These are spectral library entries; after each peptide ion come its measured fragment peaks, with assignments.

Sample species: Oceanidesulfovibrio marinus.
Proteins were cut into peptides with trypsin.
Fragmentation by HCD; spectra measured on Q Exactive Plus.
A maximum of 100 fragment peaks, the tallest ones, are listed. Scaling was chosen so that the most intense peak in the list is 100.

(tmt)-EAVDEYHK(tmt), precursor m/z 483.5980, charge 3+
-----
110.0715 Th / 100 "imm. H"
376.2749 Th / 85 "y1"
257.1705 Th / 68 "y2++"
136.0755 Th / 46 "imm. Y"
513.3339 Th / 39 "y2"
644.3445 Th / 37 "b4"
773.3871 Th / 36 "b5"
230.1699 Th / 34 "cleaved tag"
622.3394 Th / 29
560.3966 Th / 23
451.2673 Th / 18
338.7018 Th / 15 "y3++"
380.2019 Th / 14
936.4481 Th / 14 "b6"
430.2500 Th / 13 "b2"
489.3595 Th / 13
444.7237 Th / 13
451.2975 Th / 12
689.4402 Th / 12
102.0553 Th / 11 "imm. E"
529.3171 Th / 10 "b3"
394.2181 Th / 9 "y4-H2O++"
175.1187 Th / 8
745.3933 Th / 7 "a5"
908.4534 Th / 7 "a6"
602.3712 Th / 7
220.9193 Th / 7
359.2130 Th / 7 "b1"
494.2812 Th / 7
366.2048 Th / 6
301.6887 Th / 6
480.2428 Th / 5
156.0766 Th / 5
574.3235 Th / 5
357.6920 Th / 5
676.3982 Th / 4 "y3"
245.0769 Th / 4 "int. DE"
594.3455 Th / 4
359.1230 Th / 4
301.1287 Th / 4 "int. YH"
659.3019 Th / 4
586.3765 Th / 4
646.3358 Th / 4
375.2730 Th / 4
371.6892 Th / 4
403.2218 Th / 3 "y4++"
430.7256 Th / 3
378.7255 Th / 3
153.0657 Th / 3
248.1803 Th / 3
607.3074 Th / 3
220.9033 Th / 3
158.0923 Th / 3
511.3079 Th / 3 "b3-H2O"
293.1991 Th / 3
304.1611 Th / 3
267.1081 Th / 3
643.3398 Th / 3
166.0609 Th / 3
265.1179 Th / 3
279.1332 Th / 2
221.3570 Th / 2
331.2177 Th / 2 "a1"
505.3178 Th / 2
221.3663 Th / 2
648.8361 Th / 2
560.3228 Th / 2
546.2636 Th / 2
773.3085 Th / 2
342.1994 Th / 2
301.6630 Th / 2
402.2529 Th / 2 "a2"
604.3200 Th / 2
221.3760 Th / 2
248.1657 Th / 2
624.8480 Th / 2
216.1566 Th / 2
234.1681 Th / 2
413.7518 Th / 2
671.4230 Th / 2
638.3272 Th / 2
523.2593 Th / 2
359.2494 Th / 2 "y1-NH3"
176.1588 Th / 2
284.6496 Th / 2
256.6696 Th / 2
217.0816 Th / 2 "int. DE-CO"
347.2231 Th / 2
386.2572 Th / 2
171.0763 Th / 2
443.2213 Th / 2
920.4666 Th / 2 "y5"
510.2709 Th / 2 "y6++"
546.3426 Th / 2
245.1828 Th / 2
477.2787 Th / 2
645.8289 Th / 2
110.0778 Th / 2
699.4186 Th / 2
746.4069 Th / 2
-----
Estimated probability: 0.99

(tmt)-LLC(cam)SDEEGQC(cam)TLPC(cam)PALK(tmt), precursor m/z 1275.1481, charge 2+
-----
914.5323 Th / 100 "y6"
657.4487 Th / 51 "y4"
376.2748 Th / 45 "y1"
1635.7551 Th / 33 "b12"
818.4261 Th / 25 "b5"
230.1698 Th / 22 "cleaved tag"
489.3590 Th / 19 "y2"
343.2534 Th / 17 "b1"
1076.5123 Th / 15 "b7"
456.3374 Th / 15 "b2"
1266.1403 Th / 13 "p-H2O++"
1522.6699 Th / 11 "b11"
1261.5923 Th / 11 "b9"
1027.6166 Th / 10 "y7"
947.4687 Th / 9 "b6"
1473.7750 Th / 9 "y11"
1288.6895 Th / 8 "y9"
616.3675 Th / 8 "b3"
1617.7406 Th / 8 "b12-H2O"
1892.8428 Th / 7 "b14"
1731.8593 Th / 7 "y13"
1128.6615 Th / 6 "y8"
141.6783 Th / 6
141.7340 Th / 6
1421.6237 Th / 5 "b10"
1133.5332 Th / 5 "b8"
817.4865 Th / 5 "y5"
426.1803 Th / 4 "int. PC(cam)PA"
315.2585 Th / 4 "a1"
1607.7639 Th / 4 "a12"
703.4009 Th / 4 "b4"
141.7412 Th / 4
141.6854 Th / 4
258.0901 Th / 4 "int. PC(cam)"
913.5308 Th / 4
2174.0217 Th / 4 "b17"
2174.9968 Th / 3
1504.6696 Th / 3 "b11-H2O"
1602.8186 Th / 3 "y12"
539.2632 Th / 3 "int. PC(cam)PAL"
1591.7278 Th / 3
1175.5394 Th / 3
656.4447 Th / 3
2391.1562 Th / 3
101.6119 Th / 3
2060.9299 Th / 2 "b16"
1229.6360 Th / 2
1933.9160 Th / 2 "y15"
1048.5122 Th / 2 "a7"
101.6162 Th / 2
2093.9436 Th / 2 "y16"
1257.6201 Th / 2
2207.0383 Th / 2 "y17"
375.2711 Th / 2
560.3964 Th / 2 "y3"
1233.5977 Th / 2 "a9"
318.8986 Th / 2
1478.6488 Th / 2
1416.7505 Th / 2 "y10"
919.4750 Th / 2 "a6"
721.4125 Th / 2
318.7734 Th / 2
176.1589 Th / 2
188.1588 Th / 2
1393.6312 Th / 2 "a10"
230.0950 Th / 2 "int. PC(cam)-CO"
428.3418 Th / 1 "a2"
1246.6122 Th / 1
1864.8340 Th / 1 "a14"
1220.6301 Th / 1
318.9230 Th / 1
301.6648 Th / 1
2320.1165 Th / 1
588.3748 Th / 1 "a3"
1494.6736 Th / 1 "a11"
318.7977 Th / 1
525.3581 Th / 1
896.5192 Th / 1
1846.8805 Th / 1 "y14"
848.4355 Th / 1
1713.8472 Th / 1 "y13-H2O"
1431.6586 Th / 1
1242.6111 Th / 1
1634.7524 Th / 1
707.3279 Th / 1
173.1492 Th / 1
175.1558 Th / 1
1210.6149 Th / 1
181.7449 Th / 1
229.1662 Th / 1
1253.1340 Th / 1
538.7594 Th / 1
-----
Estimated probability: 0.99

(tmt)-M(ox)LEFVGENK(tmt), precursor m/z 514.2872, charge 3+
-----
227.1023 Th / 100
703.8779 Th / 95
120.0809 Th / 93 "imm. F"
676.3820 Th / 86 "y4"
376.2750 Th / 83 "y1"
490.3182 Th / 78 "y2"
766.3992 Th / 78 "b4"
619.3282 Th / 77 "b3"
447.3121 Th / 69
230.1699 Th / 62 "cleaved tag"
538.3453 Th / 50
689.4388 Th / 43
560.3962 Th / 43
425.2610 Th / 40
553.8243 Th / 37
199.1075 Th / 37
472.2926 Th / 35
589.3430 Th / 30
187.0712 Th / 29
175.1188 Th / 28
340.1859 Th / 26
102.0553 Th / 26 "imm. E"
702.4019 Th / 25 "b4-CH4SO"
555.3322 Th / 24 "b3-CH4SO"
749.3654 Th / 22
159.0762 Th / 22
136.0755 Th / 20
548.3608 Th / 20
407.7714 Th / 20
641.4180 Th / 20
110.0715 Th / 17
646.3644 Th / 17
469.2286 Th / 16
482.2520 Th / 16
310.1689 Th / 16
312.1746 Th / 15
802.5283 Th / 14
695.3646 Th / 14
377.2048 Th / 13 "b1"
141.0658 Th / 12
490.2884 Th / 12 "b2"
219.1490 Th / 12
659.3569 Th / 11 "y4-NH3"
865.4689 Th / 11 "b5"
738.4047 Th / 11 "a4"
243.1337 Th / 10
647.4286 Th / 10
539.8273 Th / 10
248.1805 Th / 9
155.0813 Th / 9
216.1440 Th / 9
658.3693 Th / 9 "y4-H2O"
414.2903 Th / 9
674.4069 Th / 8
922.4926 Th / 8 "b6"
801.4670 Th / 8 "b5-CH4SO"
254.1495 Th / 7
292.6654 Th / 7
226.1547 Th / 7
312.1921 Th / 7
482.2858 Th / 7
795.4912 Th / 6
330.2692 Th / 6
215.1392 Th / 6
671.4301 Th / 6
295.1506 Th / 6
775.4506 Th / 6 "y5"
201.1228 Th / 6
858.4879 Th / 6 "b6-CH4SO"
448.2757 Th / 6
651.4279 Th / 6
156.0766 Th / 6
313.2429 Th / 6
157.0971 Th / 5
329.6885 Th / 5 "y4-H2O++"
170.0445 Th / 5
269.6624 Th / 5
209.0915 Th / 5
692.3403 Th / 5
601.3513 Th / 5 "y3-H2O"
670.3859 Th / 5
226.0821 Th / 5
245.6627 Th / 5 "y2++"
458.2950 Th / 5
575.3484 Th / 5
199.1801 Th / 5
231.6508 Th / 5
499.8577 Th / 5
296.1724 Th / 5
211.1436 Th / 5
577.3186 Th / 4
132.1020 Th / 4
346.6751 Th / 4
183.1489 Th / 4
360.7007 Th / 4
321.2117 Th / 4
251.1495 Th / 4
446.3107 Th / 4
459.2497 Th / 4
896.4051 Th / 4
-----
Estimated probability: 0.99

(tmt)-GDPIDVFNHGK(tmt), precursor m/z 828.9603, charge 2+
-----
272.1234 Th / 100
663.4227 Th / 98
402.2177 Th / 92 "b2"
376.2747 Th / 70 "y1"
920.5594 Th / 58
1021.6078 Th / 54
230.1697 Th / 50 "cleaved tag"
796.9071 Th / 33
762.4911 Th / 31
1255.6982 Th / 31 "y9"
576.3912 Th / 30
727.3808 Th / 27 "b5"
1285.7168 Th / 26
796.4247 Th / 25
1184.6700 Th / 24
489.3588 Th / 23
244.1286 Th / 22
433.2964 Th / 21 "y2"
820.4475 Th / 18 "p-NH3++"
863.5389 Th / 17
930.5334 Th / 16 "y6"
518.2239 Th / 16
371.1921 Th / 16
454.2282 Th / 16
358.2278 Th / 16
201.1230 Th / 15
355.1602 Th / 14
808.1094 Th / 13
472.2400 Th / 12
807.7598 Th / 12
617.2917 Th / 11
248.1802 Th / 11
373.1708 Th / 11
570.3549 Th / 10 "y3"
136.0754 Th / 10
1003.5966 Th / 9
1499.7908 Th / 9
237.1228 Th / 9
265.1178 Th / 9
471.3116 Th / 9
831.4681 Th / 8 "y5"
628.3533 Th / 8 "y9++"
819.9588 Th / 8 "p-H2O++"
757.4380 Th / 8
807.4219 Th / 7
173.0555 Th / 7
175.1186 Th / 7
684.3969 Th / 7 "y4"
390.1648 Th / 7
330.2330 Th / 6
714.3958 Th / 6
812.3964 Th / 6
876.4045 Th / 6
826.4491 Th / 5 "b6"
328.1485 Th / 5
585.3546 Th / 5
1498.7858 Th / 5
902.5547 Th / 5
419.1550 Th / 5
605.2925 Th / 5
612.3527 Th / 5 "b4"
176.1594 Th / 5
536.2333 Th / 5
366.1658 Th / 5
256.1649 Th / 5
1087.5607 Th / 5 "b8"
1045.5638 Th / 5 "y7"
587.2798 Th / 5
346.1764 Th / 5
490.2275 Th / 4
808.4404 Th / 4 "b6-H2O"
877.3959 Th / 4
169.0973 Th / 4
750.8942 Th / 4
715.4617 Th / 4
718.3411 Th / 4
339.2007 Th / 4
1224.6251 Th / 4 "b9"
444.2443 Th / 4
447.3130 Th / 4
287.1903 Th / 4 "b1"
401.2137 Th / 4
110.0714 Th / 4 "imm. H"
736.3486 Th / 4
506.2246 Th / 4
583.8332 Th / 4
426.2335 Th / 4
750.3962 Th / 4
1267.7039 Th / 4
973.5142 Th / 4 "b7"
1384.7858 Th / 3
619.2712 Th / 3
173.1282 Th / 3
1166.6519 Th / 3
589.2953 Th / 3
502.3037 Th / 3
227.1018 Th / 3
635.3022 Th / 3
504.2457 Th / 3
345.1753 Th / 3
-----
Estimated probability: 0.99

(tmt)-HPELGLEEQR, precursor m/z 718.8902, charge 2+
-----
655.3981 Th / 100
529.3458 Th / 57
490.2898 Th / 37
367.2290 Th / 36 "b1"
230.1703 Th / 32 "cleaved tag"
1070.5479 Th / 26 "y9"
426.2913 Th / 23
175.1190 Th / 21 "y1"
377.2055 Th / 17
702.3851 Th / 16
303.1778 Th / 13 "y2"
686.8306 Th / 13
638.3731 Th / 11
339.2340 Th / 10 "a1"
676.3917 Th / 10
697.7229 Th / 9
286.1506 Th / 8 "y2-NH3"
698.0581 Th / 8
462.2947 Th / 7
701.3937 Th / 7
686.8992 Th / 6
176.1597 Th / 6
572.3214 Th / 5
676.7230 Th / 5
698.3879 Th / 5
1279.6434 Th / 4
248.1808 Th / 4
304.1623 Th / 4
432.2211 Th / 4 "y3"
691.3999 Th / 4
1134.5975 Th / 4 "b8"
313.2067 Th / 3
685.8962 Th / 3
230.1143 Th / 3
677.0568 Th / 3
158.0926 Th / 3 "y1-NH3"
1278.6418 Th / 3
1282.6501 Th / 3
173.1497 Th / 3
269.1241 Th / 3
221.1119 Th / 2
593.3243 Th / 2 "b3"
398.2962 Th / 2
110.0717 Th / 2 "imm. H"
376.2758 Th / 2
389.2517 Th / 2
844.4531 Th / 2 "y7"
686.3309 Th / 2
710.3831 Th / 2
179.8588 Th / 2
221.1005 Th / 2
112.0872 Th / 2 "imm. R-NH3"
685.8280 Th / 2
1207.6055 Th / 2
382.2178 Th / 2 "b5++"
175.1562 Th / 2
731.3674 Th / 2 "y6"
417.2476 Th / 2
415.1934 Th / 2 "y3-NH3"
1005.5537 Th / 2 "b7"
706.4076 Th / 2 "b4"
188.1599 Th / 2
159.1329 Th / 2
876.5142 Th / 1 "b6"
372.2806 Th / 1
226.1182 Th / 1
529.3931 Th / 1
399.2357 Th / 1
227.1755 Th / 1
659.3856 Th / 1
243.1457 Th / 1
157.1085 Th / 1 "y1-H2O"
1283.6343 Th / 1
345.1973 Th / 1
272.1715 Th / 1
935.5165 Th / 1
685.3668 Th / 1
400.3130 Th / 1
179.8436 Th / 1
973.4954 Th / 1 "y8"
366.2264 Th / 1
1071.4270 Th / 1
303.1606 Th / 1
268.1405 Th / 1
655.3307 Th / 1
-----
Estimated probability: 0.99